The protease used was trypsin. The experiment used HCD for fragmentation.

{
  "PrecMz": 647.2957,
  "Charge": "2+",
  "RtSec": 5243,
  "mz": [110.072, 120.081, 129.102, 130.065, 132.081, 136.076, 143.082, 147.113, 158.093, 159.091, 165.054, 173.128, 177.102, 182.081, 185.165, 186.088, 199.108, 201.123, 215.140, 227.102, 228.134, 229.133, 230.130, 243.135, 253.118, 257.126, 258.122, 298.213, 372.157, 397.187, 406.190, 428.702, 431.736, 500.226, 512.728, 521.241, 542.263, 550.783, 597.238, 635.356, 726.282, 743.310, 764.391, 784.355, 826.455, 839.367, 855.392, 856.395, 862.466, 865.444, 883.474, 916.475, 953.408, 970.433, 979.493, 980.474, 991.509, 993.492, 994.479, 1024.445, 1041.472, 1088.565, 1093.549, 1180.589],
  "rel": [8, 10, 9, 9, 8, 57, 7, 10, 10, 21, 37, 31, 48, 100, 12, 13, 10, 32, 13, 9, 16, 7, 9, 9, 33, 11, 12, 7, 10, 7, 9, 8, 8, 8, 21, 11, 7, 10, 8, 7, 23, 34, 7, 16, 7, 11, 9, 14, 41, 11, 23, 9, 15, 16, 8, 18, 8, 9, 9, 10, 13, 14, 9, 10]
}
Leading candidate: WAGNANELNAAY
How sure: 99%
Calculated mass: 1292.5786 Da; Intensity explained: 39%; Cleavages seen: 7 of 11; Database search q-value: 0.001; Precursor neutral mass: 1292.577 Da; Residues the ladder does not order: W1-A2, G3-A5, N6-E7
Identified fragments:
mz,ion
136.076,imm Y
159.091,imm W
182.081,y1
230.130,a2
253.118,y2
257.126,internal NAA
258.122,b2
500.226,b5
597.238,b6-NH3
726.282,b7-NH3
743.310,b7
839.367,b8-NH3
856.395,b8
953.408,b9-NH3
970.433,b9
1024.445,b10-NH3
1041.472,b10